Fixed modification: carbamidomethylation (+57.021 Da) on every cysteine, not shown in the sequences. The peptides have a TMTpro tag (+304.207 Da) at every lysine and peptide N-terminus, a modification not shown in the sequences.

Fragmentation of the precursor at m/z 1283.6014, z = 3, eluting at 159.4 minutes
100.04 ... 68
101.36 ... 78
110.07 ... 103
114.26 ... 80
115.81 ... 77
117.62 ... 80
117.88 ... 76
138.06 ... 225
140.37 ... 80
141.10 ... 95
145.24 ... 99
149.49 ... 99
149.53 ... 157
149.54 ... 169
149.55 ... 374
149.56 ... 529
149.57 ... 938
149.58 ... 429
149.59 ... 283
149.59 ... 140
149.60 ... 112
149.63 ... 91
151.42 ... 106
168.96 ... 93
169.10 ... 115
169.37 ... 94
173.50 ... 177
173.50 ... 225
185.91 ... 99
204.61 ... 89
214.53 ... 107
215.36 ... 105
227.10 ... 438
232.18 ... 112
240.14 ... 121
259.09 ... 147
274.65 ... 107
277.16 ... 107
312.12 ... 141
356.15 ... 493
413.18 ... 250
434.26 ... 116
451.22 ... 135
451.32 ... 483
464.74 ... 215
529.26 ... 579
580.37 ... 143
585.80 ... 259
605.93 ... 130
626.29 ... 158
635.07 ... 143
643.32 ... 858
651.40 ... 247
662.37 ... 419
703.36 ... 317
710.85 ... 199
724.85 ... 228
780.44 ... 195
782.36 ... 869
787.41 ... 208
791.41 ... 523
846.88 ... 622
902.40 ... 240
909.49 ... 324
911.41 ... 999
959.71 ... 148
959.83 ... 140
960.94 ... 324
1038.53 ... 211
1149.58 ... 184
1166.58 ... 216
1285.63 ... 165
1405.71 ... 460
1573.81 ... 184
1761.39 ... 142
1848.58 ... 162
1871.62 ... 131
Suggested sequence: ELDEHELDYDEEVPEEPAPAAQEEEAEK
ID confidence: 99%
Modifications: only the fixed ones
Calculated monoisotopic mass: 3847.7933 Da
Bond coverage: 21 of 27
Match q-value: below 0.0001
From protein: Zinc finger CCCH domain-containing protein 18 (Zc3h18, Q0P678)
Position in protein: 118-145
Protein's organism: Mus musculus
Observed mass: 3847.782 Da
Residues the ladder does not order: L2-D3, P14-E16, P17-A18, P19-A21
Fragment matches:
mz,ion
110.07,immonium H
141.10,internal PA-CO
169.10,internal PA
227.10,internal PE
240.14,internal APA
259.09,internal EE
356.15,internal PEE
434.26,b1+
451.32,y1+
464.74,b5++
529.26,b6++
580.37,y2+
585.80,b7++
643.32,b8++
651.40,y3+
662.37,b3+
703.36,y10++
724.85,b9++
780.44,y4+
782.36,b10++
787.41,y12++
791.41,b4+
846.88,b11++
902.40,b12-H2O++
909.49,y5+
911.41,b12++
960.94,b13++
1038.53,y6+
1149.58,y7-NH3+
1166.58,y7+
1285.63,b8+
1405.71,y10+
1573.81,y12+

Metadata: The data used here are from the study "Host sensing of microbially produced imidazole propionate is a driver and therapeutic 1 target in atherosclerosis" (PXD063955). organism=Mus musculus. Peptides were generated by digestion with trypsin. MS instrument: Orbitrap Fusion | fragmentation: HCD.